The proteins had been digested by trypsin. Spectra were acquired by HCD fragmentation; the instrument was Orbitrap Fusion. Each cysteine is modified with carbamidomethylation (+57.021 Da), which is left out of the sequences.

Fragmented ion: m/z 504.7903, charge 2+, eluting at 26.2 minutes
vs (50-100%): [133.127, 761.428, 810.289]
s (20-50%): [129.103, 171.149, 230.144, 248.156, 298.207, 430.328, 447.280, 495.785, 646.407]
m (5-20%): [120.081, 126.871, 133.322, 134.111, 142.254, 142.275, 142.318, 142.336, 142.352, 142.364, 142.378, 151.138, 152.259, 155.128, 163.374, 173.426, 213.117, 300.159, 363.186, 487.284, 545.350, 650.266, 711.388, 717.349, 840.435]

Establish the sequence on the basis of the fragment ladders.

The precursor ion (m/z 504.7903, charge 2+) has a neutral mass of 1007.566 Da.

y ions in order from the C-terminus, measured from water plus a proton (19.018):
y1 151.138: +132.120 = K(+4.03)
y2 298.207: +147.069 = F
y3 430.328: +132.121 = K(+4.03)
y4 545.350: +115.022 = D
y5 646.407: +101.057 = T
y6 761.428: +115.021 = D
MH+ - last y ion: 247.15 = an unassigned stretch

The b ions, taken from the N-terminus, build up from a proton (1.007):
b ion 248.156: +247.149 = an unassigned stretch
b ion 363.186: +115.030 = D
b ion 711.388: +348.202 = an unassigned stretch
How far from the last b ion to MH+ minus water? 279.17 = an unassigned stretch

Putting the steps together: {247.149}DTDK(+4.03)FK(+4.03). This is not a full sequence.

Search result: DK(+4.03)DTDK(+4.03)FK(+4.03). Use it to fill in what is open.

Gap 247.149 -> DK(+4.03) (247.147)
The whole peptide comes to 1007.568 Da, against 1007.566 measured.

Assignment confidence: 99%
Fragment ions:
mz,ion
120.081,immonium F
133.127,y1-H2O
134.111,y1-NH3
151.138,y1
230.144,b2-H2O
248.156,b2
298.207,y2
363.186,b3
430.328,y3
447.280,y7^2
495.785,precursor-H2O^2
545.350,y4
646.407,y5
711.388,b6
761.428,y6
840.435,b7-H2O